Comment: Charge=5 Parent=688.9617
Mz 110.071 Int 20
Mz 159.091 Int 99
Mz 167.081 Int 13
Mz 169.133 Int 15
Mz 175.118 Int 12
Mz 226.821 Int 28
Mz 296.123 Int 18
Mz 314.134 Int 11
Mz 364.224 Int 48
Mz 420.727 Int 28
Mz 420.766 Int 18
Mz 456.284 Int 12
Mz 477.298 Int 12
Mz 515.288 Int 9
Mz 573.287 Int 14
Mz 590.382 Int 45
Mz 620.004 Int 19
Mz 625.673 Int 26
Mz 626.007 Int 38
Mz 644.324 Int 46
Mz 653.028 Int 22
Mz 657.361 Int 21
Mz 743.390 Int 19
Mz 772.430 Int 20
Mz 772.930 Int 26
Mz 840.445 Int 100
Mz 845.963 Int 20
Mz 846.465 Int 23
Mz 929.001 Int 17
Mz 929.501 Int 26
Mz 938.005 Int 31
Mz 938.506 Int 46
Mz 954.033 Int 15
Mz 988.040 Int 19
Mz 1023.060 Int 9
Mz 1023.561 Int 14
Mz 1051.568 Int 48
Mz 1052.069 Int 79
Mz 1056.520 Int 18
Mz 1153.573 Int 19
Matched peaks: 110.07 [imm(H)] | 159.09 [imm(W)] | 175.12 [y1] | 296.12 [int. PSE-H2O] | 314.13 [int. PSE] | 364.22 [b4(2+)] | 420.73 [y7(2+)] | 420.77 [b5(2+)] | 456.28 [b6(2+)] | 477.30 [b2] | 515.29 [b11(3+)] | 573.29 [y4] | 590.38 [b3] | 625.67 [b14(3+)] | 626.01 [b14(3+)+i] | 644.32 [y5] | 743.39 [y6] | 772.43 [b11(2+)] | 772.93 [b11(2+)+i] | 840.45 [y7] | 845.96 [b12(2+)] | 846.47 [b12(2+)+i] | 929.00 [b14-H2O(2+)] | 929.50 [b14-H2O(2+)+i] | 938.01 [b14(2+)] | 938.51 [b14(2+)+i] | 1023.06 [b16(2+)] | 1023.56 [b16(2+)+i] | 1051.57 [b17(2+)] | 1052.07 [b17(2+)+i] | 1056.52 [y9] | 1153.57 [y10]
Sequence: [+304.2071]-TALHLATYRPDFPSVAGWPSEPVANFHR, 99%
Mods: a TMTpro tag on the N-terminus | Chemical formula: C153[13C]7H235N41[15N]2O42 | Explained intensity: 86% | Cleavages seen: 17 of 27 | Precursor neutral mass: 3439.772 Da | Stretches of unproven order: T1-A2, T7-D11, P13-S14, V15-A16, S20-E21, N25-H27

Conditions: The sample originates from Bdellovibrio bacteriovorus HD100. The digest was prepared with trypsin. The mass spectrometer was Orbitrap Fusion Lumos.